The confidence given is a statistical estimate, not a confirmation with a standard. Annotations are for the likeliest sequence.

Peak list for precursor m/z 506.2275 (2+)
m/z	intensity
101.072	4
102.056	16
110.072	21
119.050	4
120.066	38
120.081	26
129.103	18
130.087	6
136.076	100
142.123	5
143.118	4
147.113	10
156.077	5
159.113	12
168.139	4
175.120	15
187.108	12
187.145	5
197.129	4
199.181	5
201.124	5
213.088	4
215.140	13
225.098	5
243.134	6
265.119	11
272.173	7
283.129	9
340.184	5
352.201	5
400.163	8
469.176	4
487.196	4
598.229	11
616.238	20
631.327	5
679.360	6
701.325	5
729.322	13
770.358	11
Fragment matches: y(1)-H2O 102.056, imm H 110.072, y(1) 120.066, imm F 120.081, imm Y 136.076, internal-EI-CO 215.140, internal-HS 225.098, internal-EI 243.134, y(2)-H2O 265.119, y(2) 283.129, b(3) 400.163, b(4) 487.196, b(5)-H2O 598.229, b(5) 616.238, a(6) 701.325, b(6) 729.322
Possible sequences: {"FDHSEIYT": 0.99}
Mods: none
Calculated monoisotopic mass: 1010.4345 Da
Precursor mass error: +5.8 ppm
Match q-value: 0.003
Taxon: Homo sapiens
Peptide ends: one end was not made by the enzyme
Order taken from the database: F1-H3

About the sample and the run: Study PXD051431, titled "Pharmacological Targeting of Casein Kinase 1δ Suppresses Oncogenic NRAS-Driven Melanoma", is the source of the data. The sample derives from Homo sapiens. The digestion used trypsin. Mass spectrometer Q Exactive, fragmentation HCD.